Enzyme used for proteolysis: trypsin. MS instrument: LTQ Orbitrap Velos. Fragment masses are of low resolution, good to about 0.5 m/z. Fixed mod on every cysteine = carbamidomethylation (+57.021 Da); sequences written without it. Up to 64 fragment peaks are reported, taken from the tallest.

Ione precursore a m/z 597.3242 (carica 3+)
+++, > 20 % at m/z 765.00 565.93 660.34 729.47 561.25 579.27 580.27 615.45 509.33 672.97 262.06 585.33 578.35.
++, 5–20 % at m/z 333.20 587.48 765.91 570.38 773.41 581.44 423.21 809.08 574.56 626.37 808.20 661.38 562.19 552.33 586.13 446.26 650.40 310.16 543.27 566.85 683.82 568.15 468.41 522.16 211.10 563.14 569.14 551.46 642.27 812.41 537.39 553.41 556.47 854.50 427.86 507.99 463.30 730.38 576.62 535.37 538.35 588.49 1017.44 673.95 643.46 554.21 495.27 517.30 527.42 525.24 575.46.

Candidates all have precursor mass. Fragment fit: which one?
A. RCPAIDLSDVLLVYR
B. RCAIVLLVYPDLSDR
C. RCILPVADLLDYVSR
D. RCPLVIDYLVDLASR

Final answer: D, RCPLVIDYLVDLASR.

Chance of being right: 99%
Peak annotations:
y2 262.06
y3 333.20
y4 446.26
y5 561.25
y6 660.34
y7 773.41
b5 626.37
b7 854.50
b7++ 427.86
b8 1017.44
b8++ 509.33
b9++ 565.93
b10++ 615.45
b11++ 672.97
b12++ 729.47
b13++ 765.00
y5-H2O 543.27
y6-H2O 642.27
y9-H2O++ 517.30
y5 isotope 562.19
y6 isotope 661.38